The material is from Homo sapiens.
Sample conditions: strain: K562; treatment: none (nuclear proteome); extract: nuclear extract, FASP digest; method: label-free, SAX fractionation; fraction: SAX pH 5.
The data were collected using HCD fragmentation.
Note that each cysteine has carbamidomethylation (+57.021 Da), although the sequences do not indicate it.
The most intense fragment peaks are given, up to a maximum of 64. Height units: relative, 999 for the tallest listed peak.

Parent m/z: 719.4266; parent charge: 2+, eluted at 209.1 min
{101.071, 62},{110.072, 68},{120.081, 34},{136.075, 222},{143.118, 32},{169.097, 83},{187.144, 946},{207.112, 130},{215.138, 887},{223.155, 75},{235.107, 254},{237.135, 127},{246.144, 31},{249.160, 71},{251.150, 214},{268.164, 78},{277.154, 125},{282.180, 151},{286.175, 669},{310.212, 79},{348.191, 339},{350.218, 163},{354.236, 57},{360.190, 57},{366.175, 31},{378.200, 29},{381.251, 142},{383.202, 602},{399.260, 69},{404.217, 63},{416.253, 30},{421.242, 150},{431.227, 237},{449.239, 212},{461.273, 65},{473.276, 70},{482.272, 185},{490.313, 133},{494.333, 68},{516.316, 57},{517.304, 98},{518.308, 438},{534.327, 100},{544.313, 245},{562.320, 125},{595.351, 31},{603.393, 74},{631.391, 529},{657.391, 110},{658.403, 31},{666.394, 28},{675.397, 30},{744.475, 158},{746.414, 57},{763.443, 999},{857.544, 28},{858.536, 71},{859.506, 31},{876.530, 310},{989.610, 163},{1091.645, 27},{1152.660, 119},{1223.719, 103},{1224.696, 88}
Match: TLAYLLPAIVHIN (prob. 99%)
Mass error: -0.3 ppm
Explained intensity: 87%
From protein: Probable ATP-dependent RNA helicase DDX17 (DDX17, Q92841)
Position in protein: 222-234
Neutral mass: 1436.839 Da
Residues the ladder does not order: T1-L2, I12-N13
Peak labels: H immonium at 110.07; Y immonium at 136.08; internal-PA at 169.10; a2 at 187.14; internal-AY-CO at 207.11; b2 at 215.14; internal-HI-CO at 223.16; internal-AY at 235.11; internal-VH at 237.14; y2 at 246.14; internal-YL-CO at 249.16; internal-HI at 251.15; b3-H2O at 268.16; internal-YL at 277.15; internal-LPA at 282.18; b3 at 286.18; internal-LAY at 348.19; internal-IVH at 350.22; y3-NH3 at 366.18; internal-PAIV at 381.25; y3 at 383.20; a4 at 421.24; b4-H2O at 431.23; b4 at 449.24; internal-LAYL at 461.27; y4 at 482.27; internal-PAIVH at 518.31; a5 at 534.33; b5-H2O at 544.31; b5 at 562.32; y5 at 595.35; internal-PAIVHI at 631.39; b6-H2O at 657.39; y6 at 666.39; b6 at 675.40; y7-NH3 at 746.41; y7 at 763.44; y8-NH3 at 859.51; y8 at 876.53; y9 at 989.61; y10 at 1152.66; y11 at 1223.72